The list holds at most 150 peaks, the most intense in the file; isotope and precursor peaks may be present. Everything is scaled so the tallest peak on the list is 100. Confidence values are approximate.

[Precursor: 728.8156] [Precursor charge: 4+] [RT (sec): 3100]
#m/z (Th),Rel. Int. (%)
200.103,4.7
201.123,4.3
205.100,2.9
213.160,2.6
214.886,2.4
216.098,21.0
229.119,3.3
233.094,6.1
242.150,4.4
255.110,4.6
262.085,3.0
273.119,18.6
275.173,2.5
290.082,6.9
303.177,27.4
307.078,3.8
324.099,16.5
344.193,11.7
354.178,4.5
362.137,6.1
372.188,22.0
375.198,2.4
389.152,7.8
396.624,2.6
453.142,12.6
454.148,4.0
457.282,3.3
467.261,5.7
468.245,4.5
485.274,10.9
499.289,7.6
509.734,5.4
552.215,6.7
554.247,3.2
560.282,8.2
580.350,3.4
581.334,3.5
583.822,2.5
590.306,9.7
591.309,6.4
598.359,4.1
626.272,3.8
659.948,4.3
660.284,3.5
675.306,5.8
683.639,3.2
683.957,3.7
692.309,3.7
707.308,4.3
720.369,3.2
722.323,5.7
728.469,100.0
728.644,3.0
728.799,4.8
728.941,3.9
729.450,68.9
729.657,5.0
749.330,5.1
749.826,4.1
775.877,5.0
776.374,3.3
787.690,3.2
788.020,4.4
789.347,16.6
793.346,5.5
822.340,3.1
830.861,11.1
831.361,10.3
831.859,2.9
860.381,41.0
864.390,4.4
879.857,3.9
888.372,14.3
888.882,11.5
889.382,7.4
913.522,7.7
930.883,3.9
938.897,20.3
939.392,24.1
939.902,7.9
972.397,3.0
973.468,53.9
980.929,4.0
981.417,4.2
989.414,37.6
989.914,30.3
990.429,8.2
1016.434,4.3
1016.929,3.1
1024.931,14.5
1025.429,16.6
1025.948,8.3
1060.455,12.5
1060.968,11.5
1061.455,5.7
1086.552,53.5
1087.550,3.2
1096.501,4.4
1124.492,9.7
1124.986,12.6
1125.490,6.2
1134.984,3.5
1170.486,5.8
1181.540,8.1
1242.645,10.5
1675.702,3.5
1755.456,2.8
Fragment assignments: y2 +QR 303.177; y8^2 509.734; y11^2 +NNH 692.309; y12^2 +N 749.330; y13^2 +Y 830.861; y13^3 554.247; y14^2 +D 888.372; y15^2 +T 938.897; y15^3 626.272; y16^2 +T 989.414; y16^3 659.948; y17^2 +A 1024.931; y17^3 683.639; y18^2 +A 1060.455; y18^3 707.308; y20^2 +GA 1124.492; y21^3 +L 787.690; b2 +YC[Carbamidomethyl] 324.099; b3 +E 453.142; b4 +V 552.215; b6 +LG 722.323; b7 +A 793.346; b8 +A 864.390; b21^3 789.347; y13-17^2 822.340; y14-17^2 879.857; y17-17^2 1016.434; int GAA 200.103; int LGA 242.150; int C[Carbamidomethyl]EV 389.152; b3 13C 454.148; y16^3 13C 660.284; y12^2 13C 749.826; y21^3 13C 788.020; y13^2 13C 831.361; y13^2 13C2 831.859; y14^2 13C 888.882; y14^2 13C2 889.382; y15^2 13C 939.392; y16^2 13C 989.914; y17-17^2 13C 1016.929; y17^2 13C 1025.429; y20^2 13C 1124.986; y20^2 13C2 1125.490
Peptide: YC[Carbamidomethyl]EVLGAAATTDYNNNHEGREEDQR
ID confidence: firm
Modifications: carbamidomethylation on C2
Formula: C118H178N38O47S
Theoretical neutral mass: 2911.2427 Da
Precursor mass error: -3.2 ppm
Share of listed intensity explained: 39%
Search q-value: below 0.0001
Residues whose order the peaks leave open: Y1-C2, N15-H17, E18-E21, E22-D23, Q24-R25
Looks chimeric with: NTGVILANDANAER/2 at m/z 729.36, with b2 216.098; b3 273.119; b4 372.188; y3 375.198; b5 485.274; y5 560.282; b6 598.359; y6 675.306; y9 973.468; y10 1086.552; y12 1242.645

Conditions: Material from Cricetulus griseus was analysed. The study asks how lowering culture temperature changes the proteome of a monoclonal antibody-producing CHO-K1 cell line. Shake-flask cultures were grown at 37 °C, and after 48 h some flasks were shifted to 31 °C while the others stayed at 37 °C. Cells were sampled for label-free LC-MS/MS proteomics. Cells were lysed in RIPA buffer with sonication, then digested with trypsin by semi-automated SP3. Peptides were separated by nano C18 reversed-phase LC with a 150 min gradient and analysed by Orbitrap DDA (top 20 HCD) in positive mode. Recorded for this sample: strain: CHO-K1 (monoclonal antibody producing); material: cells; medium: SFM-II; treatment: 37 °C (no shift). enzyme=trypsin. Fragment spectra were generated by HCD and measured on Orbitrap Eclipse.